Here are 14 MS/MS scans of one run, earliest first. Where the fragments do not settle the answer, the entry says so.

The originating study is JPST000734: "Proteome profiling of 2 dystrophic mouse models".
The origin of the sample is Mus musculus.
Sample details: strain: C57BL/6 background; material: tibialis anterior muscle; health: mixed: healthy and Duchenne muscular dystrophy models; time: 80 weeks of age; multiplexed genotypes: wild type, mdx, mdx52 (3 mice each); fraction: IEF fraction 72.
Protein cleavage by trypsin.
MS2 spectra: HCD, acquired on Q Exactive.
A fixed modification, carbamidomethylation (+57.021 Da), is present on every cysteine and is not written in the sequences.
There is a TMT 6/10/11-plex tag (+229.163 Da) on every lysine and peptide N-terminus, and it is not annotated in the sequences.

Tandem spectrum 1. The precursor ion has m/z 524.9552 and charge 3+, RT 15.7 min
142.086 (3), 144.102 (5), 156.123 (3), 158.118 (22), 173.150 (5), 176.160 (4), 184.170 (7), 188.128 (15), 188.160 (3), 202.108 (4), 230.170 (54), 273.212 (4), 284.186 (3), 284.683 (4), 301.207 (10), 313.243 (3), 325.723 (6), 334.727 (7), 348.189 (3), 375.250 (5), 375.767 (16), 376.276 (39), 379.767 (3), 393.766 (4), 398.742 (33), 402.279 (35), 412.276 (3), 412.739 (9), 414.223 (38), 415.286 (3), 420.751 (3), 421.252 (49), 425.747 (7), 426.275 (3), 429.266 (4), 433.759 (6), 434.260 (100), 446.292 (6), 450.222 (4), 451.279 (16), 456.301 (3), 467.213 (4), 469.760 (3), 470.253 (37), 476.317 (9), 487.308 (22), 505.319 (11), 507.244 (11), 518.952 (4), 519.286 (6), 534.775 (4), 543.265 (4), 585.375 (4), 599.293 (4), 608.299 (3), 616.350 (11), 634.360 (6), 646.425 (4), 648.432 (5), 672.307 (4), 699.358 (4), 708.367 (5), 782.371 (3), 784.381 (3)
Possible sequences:
1. AQKDEEK with a calcium ion in place of two protons (+37.947 Da); the site is not settled - very likely
Marked peaks: 376.276 y1 | 505.319 y2 | 672.307 y3 | 301.207 b1 | 429.266 b2 | 393.766 b3 2+ | 451.279 b4 2+ | 534.775 b5 2+ | 599.293 b6 2+ | 487.308 y2-H2O | 273.212 a1 | 518.952 parent-H2O 3+ | 230.170 tag ion | 519.286 parent-H2O 3+ M+1

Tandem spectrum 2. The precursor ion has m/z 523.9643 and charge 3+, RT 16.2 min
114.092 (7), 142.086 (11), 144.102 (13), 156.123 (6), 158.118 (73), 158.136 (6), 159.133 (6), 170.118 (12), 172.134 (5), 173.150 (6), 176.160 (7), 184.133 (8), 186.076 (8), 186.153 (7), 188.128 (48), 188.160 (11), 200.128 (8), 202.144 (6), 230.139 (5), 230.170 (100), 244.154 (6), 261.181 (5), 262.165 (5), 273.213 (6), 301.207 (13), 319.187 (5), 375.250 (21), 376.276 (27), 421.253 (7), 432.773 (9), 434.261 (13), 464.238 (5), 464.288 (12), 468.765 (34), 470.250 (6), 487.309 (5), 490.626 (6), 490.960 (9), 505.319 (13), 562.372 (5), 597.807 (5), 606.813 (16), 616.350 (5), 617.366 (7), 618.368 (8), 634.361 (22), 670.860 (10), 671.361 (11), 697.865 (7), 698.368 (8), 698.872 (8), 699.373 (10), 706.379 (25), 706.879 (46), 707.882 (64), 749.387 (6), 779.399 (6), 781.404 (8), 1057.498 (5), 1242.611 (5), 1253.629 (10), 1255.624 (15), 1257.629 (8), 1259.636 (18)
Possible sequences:
1. AM(diox)KDEEK - very likely
Mods: dioxidation on M2
Chemical formula: C58[13C]12H119N12[15N]3O22S
Marked peaks: 376.276 y1 | 505.319 y2 | 634.361 y3 | 749.387 y4 | 301.207 b1 | 464.238 b2 | 468.765 b4 2+ | 597.807 b6 2+ | 487.309 y2-H2O | 244.154 y2-H2O 2+ | 616.350 y3-H2O | 273.213 a1 | 230.170 tag ion

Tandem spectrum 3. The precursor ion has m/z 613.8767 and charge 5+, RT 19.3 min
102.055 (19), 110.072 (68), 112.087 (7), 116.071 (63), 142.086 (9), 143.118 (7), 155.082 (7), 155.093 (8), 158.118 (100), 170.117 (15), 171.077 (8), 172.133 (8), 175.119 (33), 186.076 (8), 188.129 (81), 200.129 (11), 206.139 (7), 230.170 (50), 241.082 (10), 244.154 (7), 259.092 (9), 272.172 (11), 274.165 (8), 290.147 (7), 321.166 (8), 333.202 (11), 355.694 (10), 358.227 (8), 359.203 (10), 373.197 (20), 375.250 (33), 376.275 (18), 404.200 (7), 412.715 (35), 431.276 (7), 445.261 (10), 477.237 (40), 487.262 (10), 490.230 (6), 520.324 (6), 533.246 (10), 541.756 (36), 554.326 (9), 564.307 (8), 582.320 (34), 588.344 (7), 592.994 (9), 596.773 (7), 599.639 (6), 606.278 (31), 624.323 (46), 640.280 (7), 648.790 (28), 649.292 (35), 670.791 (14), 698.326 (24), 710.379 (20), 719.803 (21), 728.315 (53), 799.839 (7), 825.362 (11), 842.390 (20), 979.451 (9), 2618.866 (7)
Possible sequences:
1. AGSAGGECDEDGAAPAGRVEEPEHGASPR - very likely
Mods: only the fixed ones
Chemical formula: C120[13C]4H194N39[15N]O49S
Peptide ends: one end was not made by the enzyme
Marked peaks: 175.119 y1 | 272.172 y2 | 359.203 y3 | 487.262 y5 | 624.323 y6 | 979.451 y9 | 490.230 y9 2+ | 358.227 b2 | 445.261 b3 | 102.055 imm. E | 110.072 imm. H | 112.087 imm. R-NH3 | 230.170 tag ion

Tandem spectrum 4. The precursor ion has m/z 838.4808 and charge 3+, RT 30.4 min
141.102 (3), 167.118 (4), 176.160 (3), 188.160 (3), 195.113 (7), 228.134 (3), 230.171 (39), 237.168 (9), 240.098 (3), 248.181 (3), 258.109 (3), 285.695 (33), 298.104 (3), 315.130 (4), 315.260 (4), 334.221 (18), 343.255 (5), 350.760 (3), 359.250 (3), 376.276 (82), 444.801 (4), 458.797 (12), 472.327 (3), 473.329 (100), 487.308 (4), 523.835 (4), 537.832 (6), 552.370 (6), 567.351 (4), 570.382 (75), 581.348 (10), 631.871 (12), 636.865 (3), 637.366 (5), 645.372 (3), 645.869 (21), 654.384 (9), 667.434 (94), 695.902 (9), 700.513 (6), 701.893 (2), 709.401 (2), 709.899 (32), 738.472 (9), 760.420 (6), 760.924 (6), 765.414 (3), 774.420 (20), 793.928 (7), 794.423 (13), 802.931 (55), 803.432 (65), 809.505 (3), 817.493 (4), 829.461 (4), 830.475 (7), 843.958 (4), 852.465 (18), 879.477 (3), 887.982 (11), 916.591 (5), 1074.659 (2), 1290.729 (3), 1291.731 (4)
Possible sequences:
1. LKSEGTSEQEGVAAPPPK via the M+1 peak - near certain
Mods: only the fixed ones
Chemical formula: C102[13C]12H189N24[15N]3O35
Marked peaks: 376.276 y1 | 473.329 y2 | 237.168 y2 2+ | 570.382 y3 | 285.695 y3 2+ | 667.434 y4 | 334.221 y4 2+ | 738.472 y5 | 809.505 y6 | 343.255 b1 | 700.513 b2 | 350.760 b2 2+ | 916.591 b4 | 458.797 b4 2+ | 487.308 b5 2+ | 1074.659 b6 | 537.832 b6 2+ | 581.348 b7 2+ | 1290.729 b8 | 645.869 b8 2+ | 709.899 b9 2+ | 774.420 b10 2+ | 802.931 b11 2+ | 852.465 b12 2+ | 887.982 b13 2+ | 359.250 y1-NH3 | 552.370 y3-H2O | 636.865 b8-H2O 2+ | 765.414 b10-H2O 2+ | 793.928 b11-H2O 2+ | 794.423 b11-NH3 2+ | 843.958 b12-NH3 2+ | 879.477 b13-NH3 2+ | 315.260 a1 | 167.118 int. PP-CO | 195.113 int. PP | 228.134 int. GVA | 240.098 int. EQ-H2O | 258.109 int. EQ | 315.130 int. QEG | 230.171 tag ion | 637.366 b8-H2O 2+ M+1 | 803.432 b11 2+ M+1 | 1291.731 b8 M+1

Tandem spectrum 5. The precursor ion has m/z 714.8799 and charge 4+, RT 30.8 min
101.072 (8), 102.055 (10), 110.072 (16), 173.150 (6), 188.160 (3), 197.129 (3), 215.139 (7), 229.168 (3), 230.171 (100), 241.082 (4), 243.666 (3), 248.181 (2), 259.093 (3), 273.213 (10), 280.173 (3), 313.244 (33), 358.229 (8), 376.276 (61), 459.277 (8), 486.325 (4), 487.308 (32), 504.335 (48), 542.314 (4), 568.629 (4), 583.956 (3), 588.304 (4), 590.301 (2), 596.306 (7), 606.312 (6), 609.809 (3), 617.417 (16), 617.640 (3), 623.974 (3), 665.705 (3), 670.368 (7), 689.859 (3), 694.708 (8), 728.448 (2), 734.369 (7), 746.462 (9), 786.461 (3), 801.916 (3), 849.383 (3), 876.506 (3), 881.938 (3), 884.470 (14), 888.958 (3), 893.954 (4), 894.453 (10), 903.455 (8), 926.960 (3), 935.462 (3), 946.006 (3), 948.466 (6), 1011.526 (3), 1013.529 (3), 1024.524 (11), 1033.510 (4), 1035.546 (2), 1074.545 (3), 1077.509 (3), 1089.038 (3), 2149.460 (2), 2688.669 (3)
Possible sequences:
1. QTM(ox)QVDEHARPQTTLEQ(deam)LQK - very likely
2. QTM(ox)QVDEHARPQ(deam)TTLEQLQK - long shot
Mods: oxidation on M3 and deamidation on Q17
Chemical formula: C115[13C]8H204N32[15N]2O41S
Marked peaks (first sequence): 376.276 y1 | 504.335 y2 | 617.417 y3 | 746.462 y4 | 358.229 b1 | 459.277 b2 | 606.312 b3 | 734.369 b4 | 948.466 b6 | 1077.509 b7 | 486.325 y2-H2O | 487.308 y2-NH3 | 728.448 y4-H2O | 542.314 b3-CH4SO | 588.304 b3-H2O | 670.368 b4-CH4SO | 884.470 b6-CH4SO | 101.072 imm. Q | 102.055 imm. E | 110.072 imm. H | 230.171 tag ion

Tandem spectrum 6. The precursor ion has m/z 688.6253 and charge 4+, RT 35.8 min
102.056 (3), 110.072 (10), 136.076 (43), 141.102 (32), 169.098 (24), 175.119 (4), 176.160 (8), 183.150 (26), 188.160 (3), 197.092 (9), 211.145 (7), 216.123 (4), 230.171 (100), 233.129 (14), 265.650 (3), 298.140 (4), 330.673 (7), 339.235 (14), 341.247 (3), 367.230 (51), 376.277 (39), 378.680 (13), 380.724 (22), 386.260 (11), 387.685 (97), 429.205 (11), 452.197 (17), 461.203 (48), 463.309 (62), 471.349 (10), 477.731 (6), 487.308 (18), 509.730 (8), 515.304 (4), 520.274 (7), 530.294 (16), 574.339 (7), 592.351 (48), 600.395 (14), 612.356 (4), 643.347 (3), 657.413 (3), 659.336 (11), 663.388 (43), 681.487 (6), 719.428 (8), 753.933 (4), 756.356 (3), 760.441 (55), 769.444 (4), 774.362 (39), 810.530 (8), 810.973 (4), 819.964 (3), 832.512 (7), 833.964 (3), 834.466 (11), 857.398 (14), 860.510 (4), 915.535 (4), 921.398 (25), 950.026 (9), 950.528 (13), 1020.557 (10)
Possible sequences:
1. HYEDM(ox)PLLKEPYPAESK via the M+1 peak - near certain
Mods: oxidation on M5
Chemical formula: C117[13C]12H199N24[15N]3O36S
Marked peaks: 376.277 y1 | 463.309 y2 | 592.351 y3 | 663.388 y4 | 760.441 y5 | 380.724 y5 2+ | 1020.557 y7 | 753.933 y9 2+ | 915.535 y12 2+ | 367.230 b1 | 530.294 b2 | 265.650 b2 2+ | 659.336 b3 | 774.362 b4 | 387.685 b4 2+ | 921.398 b5 | 461.203 b5 2+ | 509.730 b6 2+ | 574.339 y3-H2O | 756.356 b4-H2O | 378.680 b4-H2O 2+ | 857.398 b5-CH4SO | 452.197 b5-H2O 2+ | 339.235 a1 | 141.102 int. PA-CO | 169.098 int. PA | 183.150 int. PL-CO | 211.145 int. PL | 298.140 int. PAE | 471.349 int. LK | 487.308 int. KE | 600.395 int. LKE | 681.487 int. PLLK | 810.530 int. PLLKE | 102.056 imm. E | 110.072 imm. H | 136.076 imm. Y | 230.171 tag ion

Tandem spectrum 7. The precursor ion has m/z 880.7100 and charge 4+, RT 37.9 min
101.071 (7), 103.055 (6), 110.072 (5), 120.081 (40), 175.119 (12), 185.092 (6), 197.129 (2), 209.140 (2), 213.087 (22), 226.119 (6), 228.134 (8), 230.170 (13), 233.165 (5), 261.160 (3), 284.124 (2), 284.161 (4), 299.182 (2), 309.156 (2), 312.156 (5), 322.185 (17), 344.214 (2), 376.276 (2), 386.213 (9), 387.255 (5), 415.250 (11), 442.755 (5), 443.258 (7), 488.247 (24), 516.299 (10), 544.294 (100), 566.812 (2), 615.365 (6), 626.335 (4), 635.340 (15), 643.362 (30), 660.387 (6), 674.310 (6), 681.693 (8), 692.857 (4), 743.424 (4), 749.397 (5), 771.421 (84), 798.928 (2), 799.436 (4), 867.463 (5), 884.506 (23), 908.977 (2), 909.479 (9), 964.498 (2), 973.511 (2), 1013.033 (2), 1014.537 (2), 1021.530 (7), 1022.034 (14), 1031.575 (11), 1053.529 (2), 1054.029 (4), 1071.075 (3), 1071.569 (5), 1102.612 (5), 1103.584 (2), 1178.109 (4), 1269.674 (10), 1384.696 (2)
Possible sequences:
1. GGAEVQIFAPDVPQM(ox)HVIDHTKGEPSER via the M+1 peak - very likely
2. GGAEVQIFAPDVP(ox)QMHVIDHTKGEPSER via the M+1 peak - long shot
Mods: oxidation on M15
Chemical formula: C148[13C]8H246N40[15N]2O48S
Marked peaks (first sequence): 175.119 y1 | 488.247 y4 | 674.310 y6 | 566.812 y8 2+ | 1269.674 y9 | 635.340 y9 2+ | 1384.696 y10 | 692.857 y10 2+ | 749.397 y11 2+ | 798.928 y12 2+ | 867.463 y13 2+ | 1053.529 y16 2+ | 344.214 b2 | 415.250 b3 | 544.294 b4 | 643.362 b5 | 771.421 b6 | 884.506 b7 | 1031.575 b8 | 1102.612 b9 | 626.335 y9-H2O 2+ | 1021.530 y16-CH4SO 2+ | 1014.537 b8-NH3 | 387.255 a3 | 516.299 a4 | 615.365 a5 | 743.424 a6 | 185.092 int. PS | 197.129 int. VP | 213.087 int. PD | 226.119 int. PQ | 228.134 int. VQ | 233.165 int. IF-CO | 261.160 int. IF | 284.124 int. APD | 312.156 int. PDV | 101.071 imm. Q | 110.072 imm. H | 120.081 imm. F | 230.170 tag ion | 799.436 y12 2+ M+1 | 1022.034 y16-CH4SO 2+ M+1 | 1054.029 y16 2+ M+1

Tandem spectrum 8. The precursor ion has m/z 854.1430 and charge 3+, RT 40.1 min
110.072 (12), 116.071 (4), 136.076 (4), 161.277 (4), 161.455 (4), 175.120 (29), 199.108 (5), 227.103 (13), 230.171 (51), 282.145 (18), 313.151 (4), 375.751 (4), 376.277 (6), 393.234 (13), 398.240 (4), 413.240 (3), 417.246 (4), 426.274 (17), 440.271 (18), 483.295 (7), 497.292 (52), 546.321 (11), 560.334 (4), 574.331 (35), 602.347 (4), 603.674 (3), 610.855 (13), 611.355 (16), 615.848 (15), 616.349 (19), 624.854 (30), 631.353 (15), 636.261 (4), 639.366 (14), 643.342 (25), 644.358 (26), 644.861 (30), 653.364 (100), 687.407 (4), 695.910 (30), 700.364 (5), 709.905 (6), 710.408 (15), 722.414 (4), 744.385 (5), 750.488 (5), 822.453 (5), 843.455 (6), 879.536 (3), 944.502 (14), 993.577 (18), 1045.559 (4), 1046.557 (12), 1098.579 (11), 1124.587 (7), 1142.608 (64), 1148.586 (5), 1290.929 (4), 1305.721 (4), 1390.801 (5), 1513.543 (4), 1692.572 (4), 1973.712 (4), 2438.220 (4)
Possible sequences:
1. YKENPGTGIPTTVTPEIER - near certain
Mods: only the fixed ones
Chemical formula: C108[13C]8H188N26[15N]2O36
Peptide ends: one end was not made by the enzyme
Marked peaks: 175.120 y1 | 417.246 y3 | 643.342 y5 | 744.385 y6 | 843.455 y7 | 944.502 y8 | 1045.559 y9 | 1142.608 y10 | 393.234 b1 | 750.488 b2 | 375.751 b2 2+ | 879.536 b3 | 440.271 b3 2+ | 993.577 b4 | 497.292 b4 2+ | 574.331 b6 2+ | 624.854 b7 2+ | 1305.721 b8 | 653.364 b8 2+ | 709.905 b9 2+ | 1124.587 y10-H2O | 615.848 b7-H2O 2+ | 644.358 b8-H2O 2+ | 199.108 int. PT | 227.103 int. PE | 313.151 int. PGTG | 413.240 int. IPTT | 136.076 imm. Y | 230.171 tag ion | 616.349 b7-H2O 2+ M+1 | 644.861 b8-H2O 2+ M+1

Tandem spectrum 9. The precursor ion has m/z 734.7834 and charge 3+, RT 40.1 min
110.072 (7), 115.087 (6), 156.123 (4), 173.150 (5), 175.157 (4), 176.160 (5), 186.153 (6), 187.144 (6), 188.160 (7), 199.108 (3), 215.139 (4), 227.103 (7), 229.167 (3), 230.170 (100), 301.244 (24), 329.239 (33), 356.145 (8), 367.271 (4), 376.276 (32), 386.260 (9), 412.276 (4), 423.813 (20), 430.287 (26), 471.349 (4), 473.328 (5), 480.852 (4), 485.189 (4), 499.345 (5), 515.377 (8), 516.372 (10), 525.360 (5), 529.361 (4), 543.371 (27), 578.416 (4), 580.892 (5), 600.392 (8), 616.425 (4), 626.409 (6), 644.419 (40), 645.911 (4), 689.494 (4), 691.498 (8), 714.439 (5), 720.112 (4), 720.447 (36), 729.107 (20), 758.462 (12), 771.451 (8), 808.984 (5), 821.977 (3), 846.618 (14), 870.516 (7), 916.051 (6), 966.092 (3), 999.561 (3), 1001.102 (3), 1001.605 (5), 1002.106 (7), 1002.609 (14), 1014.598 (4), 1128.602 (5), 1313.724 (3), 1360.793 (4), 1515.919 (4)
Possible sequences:
1. VTLTPEEEARLKK via the M+1 peak - very likely
Mods: only the fixed ones
Chemical formula: C90[13C]12H176N21[15N]3O28
Marked peaks: 376.276 y1 | 367.271 y2 2+ | 846.618 y3 | 423.813 y3 2+ | 329.239 b1 | 430.287 b2 | 543.371 b3 | 644.419 b4 | 870.516 b6 | 999.561 b7 | 1128.602 b8 | 412.276 b2-H2O | 525.360 b3-H2O | 626.409 b4-H2O | 301.244 a1 | 515.377 a3 | 616.425 a4 | 356.145 int. PEE | 485.189 int. PEEE | 230.170 tag ion

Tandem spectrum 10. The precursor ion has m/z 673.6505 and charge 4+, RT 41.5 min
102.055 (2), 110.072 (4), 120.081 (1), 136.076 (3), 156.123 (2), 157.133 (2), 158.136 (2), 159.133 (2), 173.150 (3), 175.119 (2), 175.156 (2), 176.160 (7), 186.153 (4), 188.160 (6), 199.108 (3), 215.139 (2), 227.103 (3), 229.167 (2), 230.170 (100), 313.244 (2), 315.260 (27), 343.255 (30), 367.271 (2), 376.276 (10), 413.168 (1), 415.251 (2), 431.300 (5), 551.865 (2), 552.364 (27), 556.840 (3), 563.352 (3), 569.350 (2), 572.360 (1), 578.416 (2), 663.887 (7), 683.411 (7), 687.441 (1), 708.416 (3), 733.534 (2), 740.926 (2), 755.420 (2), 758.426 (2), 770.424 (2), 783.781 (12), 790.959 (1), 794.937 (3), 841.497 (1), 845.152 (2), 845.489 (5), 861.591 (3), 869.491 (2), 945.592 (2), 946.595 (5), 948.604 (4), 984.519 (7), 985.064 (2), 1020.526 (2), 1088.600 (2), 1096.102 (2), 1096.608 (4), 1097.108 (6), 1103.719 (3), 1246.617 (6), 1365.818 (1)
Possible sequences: no reliable match

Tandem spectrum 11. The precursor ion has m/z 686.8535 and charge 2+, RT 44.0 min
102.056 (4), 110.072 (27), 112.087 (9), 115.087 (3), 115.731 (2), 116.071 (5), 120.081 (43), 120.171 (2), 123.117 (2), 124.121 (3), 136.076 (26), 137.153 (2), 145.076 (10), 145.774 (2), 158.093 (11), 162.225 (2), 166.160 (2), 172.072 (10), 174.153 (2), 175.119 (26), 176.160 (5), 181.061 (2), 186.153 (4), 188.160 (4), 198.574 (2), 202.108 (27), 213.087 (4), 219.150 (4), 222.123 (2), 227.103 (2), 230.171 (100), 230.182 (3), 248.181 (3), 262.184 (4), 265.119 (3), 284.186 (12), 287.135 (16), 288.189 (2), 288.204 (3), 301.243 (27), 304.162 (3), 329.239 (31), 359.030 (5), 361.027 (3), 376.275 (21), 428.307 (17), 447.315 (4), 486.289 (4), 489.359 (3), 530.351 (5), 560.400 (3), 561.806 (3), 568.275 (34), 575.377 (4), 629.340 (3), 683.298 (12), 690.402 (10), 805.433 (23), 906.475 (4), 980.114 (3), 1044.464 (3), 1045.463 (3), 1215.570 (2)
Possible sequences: no confident match

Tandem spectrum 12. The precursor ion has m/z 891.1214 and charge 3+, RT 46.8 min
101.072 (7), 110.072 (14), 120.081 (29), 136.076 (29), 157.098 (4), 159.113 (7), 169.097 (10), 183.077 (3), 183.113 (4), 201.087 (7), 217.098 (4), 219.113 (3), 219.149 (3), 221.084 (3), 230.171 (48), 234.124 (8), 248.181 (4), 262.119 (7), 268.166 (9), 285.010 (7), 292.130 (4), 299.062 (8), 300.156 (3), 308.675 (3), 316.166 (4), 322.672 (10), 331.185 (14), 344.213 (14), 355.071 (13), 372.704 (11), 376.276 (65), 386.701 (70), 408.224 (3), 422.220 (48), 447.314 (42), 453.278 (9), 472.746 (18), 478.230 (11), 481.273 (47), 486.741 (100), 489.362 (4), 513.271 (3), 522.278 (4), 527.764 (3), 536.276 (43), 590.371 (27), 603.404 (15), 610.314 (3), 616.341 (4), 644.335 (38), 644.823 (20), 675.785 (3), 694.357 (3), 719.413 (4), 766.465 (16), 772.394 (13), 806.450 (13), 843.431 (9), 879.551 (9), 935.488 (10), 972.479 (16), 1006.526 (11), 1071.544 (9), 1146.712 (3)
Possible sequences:
1. NHYQAEVFSVNFAESEE(me)AK - very likely
Mods: methylation on E17
Chemical formula: C114[13C]8H181N27[15N]2O38
Marked peaks: 376.276 y1 | 447.314 y2 | 590.371 y3 | 719.413 y4 | 806.450 y5 | 935.488 y6 | 1006.526 y7 | 344.213 b1 | 481.273 b2 | 644.335 b3 | 322.672 b3 2+ | 772.394 b4 | 386.701 b4 2+ | 843.431 b5 | 422.220 b5 2+ | 972.479 b6 | 486.741 b6 2+ | 1071.544 b7 | 536.276 b7 2+ | 478.230 b6-NH3 2+ | 527.764 b7-NH3 2+ | 453.278 a2 | 616.341 a3 | 183.077 int. AE-H2O | 201.087 int. AE | 219.113 int. FA | 234.124 int. NF-CO | 262.119 int. NF | 292.130 int. YQ | 300.156 int. AEV | 101.072 imm. Q | 110.072 imm. H | 120.081 imm. F | 136.076 imm. Y | 230.171 tag ion

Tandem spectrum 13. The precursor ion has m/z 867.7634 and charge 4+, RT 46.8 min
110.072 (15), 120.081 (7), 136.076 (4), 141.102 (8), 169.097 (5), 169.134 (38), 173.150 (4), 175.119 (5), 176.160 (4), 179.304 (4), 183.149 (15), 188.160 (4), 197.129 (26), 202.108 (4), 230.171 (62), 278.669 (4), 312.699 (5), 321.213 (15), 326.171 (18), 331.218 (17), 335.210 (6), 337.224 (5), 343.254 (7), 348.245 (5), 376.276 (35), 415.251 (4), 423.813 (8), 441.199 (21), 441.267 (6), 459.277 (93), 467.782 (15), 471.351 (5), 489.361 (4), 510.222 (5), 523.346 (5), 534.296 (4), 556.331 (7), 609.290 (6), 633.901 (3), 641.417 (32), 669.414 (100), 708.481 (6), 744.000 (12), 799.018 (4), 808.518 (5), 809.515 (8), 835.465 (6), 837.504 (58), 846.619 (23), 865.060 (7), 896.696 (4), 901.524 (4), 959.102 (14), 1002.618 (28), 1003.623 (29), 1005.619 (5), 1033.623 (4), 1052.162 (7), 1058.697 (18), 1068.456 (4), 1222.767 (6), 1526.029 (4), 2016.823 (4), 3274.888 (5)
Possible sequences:
1. TQPIPAPVEDSVSSTIEAKPDLKK via the M+1 peak - near certain
Mods: only the fixed ones
Chemical formula: C144[13C]16H268N32[15N]4O47
Marked peaks: 376.276 y1 | 846.619 y3 | 423.813 y3 2+ | 1058.697 y5 | 708.481 y6 2+ | 744.000 y7 2+ | 808.518 y8 2+ | 865.060 y9 2+ | 959.102 y11 2+ | 1002.618 y12 2+ | 1052.162 y13 2+ | 331.218 b1 | 459.277 b2 | 556.331 b3 | 669.414 b4 | 837.504 b6 | 1033.623 b8 | 441.267 b2-H2O | 641.417 a4 | 141.102 int. PA-CO | 169.097 int. PA | 169.134 int. PV-CO | 197.129 int. PV | 326.171 int. PVE | 441.199 int. PVED | 471.351 int. LK | 609.290 int. PAPVED | 230.171 tag ion

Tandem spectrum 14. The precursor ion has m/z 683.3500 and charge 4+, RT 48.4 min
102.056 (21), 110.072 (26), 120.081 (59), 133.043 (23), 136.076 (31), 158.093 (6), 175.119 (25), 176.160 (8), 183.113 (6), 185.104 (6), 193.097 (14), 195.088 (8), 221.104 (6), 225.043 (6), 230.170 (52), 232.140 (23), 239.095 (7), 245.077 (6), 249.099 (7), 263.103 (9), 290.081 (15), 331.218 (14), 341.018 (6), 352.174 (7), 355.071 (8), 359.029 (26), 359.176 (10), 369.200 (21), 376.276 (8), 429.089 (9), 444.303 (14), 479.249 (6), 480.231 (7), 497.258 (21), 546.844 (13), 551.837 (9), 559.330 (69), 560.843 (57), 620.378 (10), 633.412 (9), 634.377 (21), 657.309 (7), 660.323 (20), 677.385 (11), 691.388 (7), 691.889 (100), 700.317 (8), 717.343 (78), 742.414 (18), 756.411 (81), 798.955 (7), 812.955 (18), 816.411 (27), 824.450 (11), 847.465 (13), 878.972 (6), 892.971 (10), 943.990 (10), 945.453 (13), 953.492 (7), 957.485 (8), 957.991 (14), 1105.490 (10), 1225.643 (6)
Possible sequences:
1. TLDFGKFDEICEVGYQHGR via the M+1 peak - near certain
Mods: only the fixed ones
Chemical formula: C116[13C]8H187N29[15N]2O36S
Marked peaks: 175.119 y1 | 232.140 y2 | 369.200 y3 | 185.104 y3 2+ | 497.258 y4 | 660.323 y5 | 717.343 y6 | 359.176 y6 2+ | 816.411 y7 | 945.453 y8 | 1105.490 y9 | 331.218 b1 | 444.303 b2 | 559.330 b3 | 560.843 b6 2+ | 634.377 b7 2+ | 691.889 b8 2+ | 756.411 b9 2+ | 812.955 b10 2+ | 892.971 b11 2+ | 957.485 b12 2+ | 158.093 y1-NH3 | 352.174 y3-NH3 | 479.249 y4-H2O | 480.231 y4-NH3 | 700.317 y6-NH3 | 551.837 b6-H2O 2+ | 195.088 int. HG | 245.077 int. DE | 263.103 int. DF | 290.081 int. CE | 677.385 int. DFGK | 102.056 imm. E | 110.072 imm. H | 120.081 imm. F | 133.043 imm. C(cam) | 136.076 imm. Y | 230.170 tag ion | 957.991 b12 2+ M+1